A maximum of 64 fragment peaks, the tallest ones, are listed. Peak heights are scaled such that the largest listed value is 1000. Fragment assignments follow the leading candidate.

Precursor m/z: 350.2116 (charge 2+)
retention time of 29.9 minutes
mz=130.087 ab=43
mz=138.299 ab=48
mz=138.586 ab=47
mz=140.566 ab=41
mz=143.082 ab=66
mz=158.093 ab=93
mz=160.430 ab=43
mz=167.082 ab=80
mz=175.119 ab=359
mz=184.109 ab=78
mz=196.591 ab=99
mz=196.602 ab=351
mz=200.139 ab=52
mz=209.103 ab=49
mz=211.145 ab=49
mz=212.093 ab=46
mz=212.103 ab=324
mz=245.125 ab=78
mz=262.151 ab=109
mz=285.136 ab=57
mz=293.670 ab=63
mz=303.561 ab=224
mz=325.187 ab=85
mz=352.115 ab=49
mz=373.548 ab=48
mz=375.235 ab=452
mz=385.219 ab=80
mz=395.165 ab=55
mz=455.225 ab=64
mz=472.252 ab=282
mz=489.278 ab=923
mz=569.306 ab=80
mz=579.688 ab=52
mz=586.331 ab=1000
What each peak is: [(175.119, "y(1) +R"), (262.151, "y(2) +S"), (489.278, "y(5) +LGG"), (586.331, "y(6) +P"), (293.670, "y(6)^2"), (211.145, "b(2) +LP"), (158.093, "y(1)-NH3"), (245.125, "y(2)-NH3"), (472.252, "y(5)-NH3"), (569.306, "y(6)-NH3"), (325.187, "int. PLGG")]
Suggested sequence: LPLGGSR
How sure: 0.90
Could also be: n/a
Calculated monoisotopic mass: 698.4075 Da
Precursor mass error: +1.6 ppm
Cleavages seen: 4 of 6
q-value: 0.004
Protein match: Aldo-keto reductase family 1 member A1 (AKR1E2, F7CS43)
Location: 249-255
Organism: Equus caballus
Observed mass: 698.409 Da
Order not fixed by the main ion series: L3-G5

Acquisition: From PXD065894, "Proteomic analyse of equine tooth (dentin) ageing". Taxonomy: Equus caballus. Sample conditions: material: dentin. Digest: trypsin. The mass spectrometer used for acquisition was Q Exactive HF.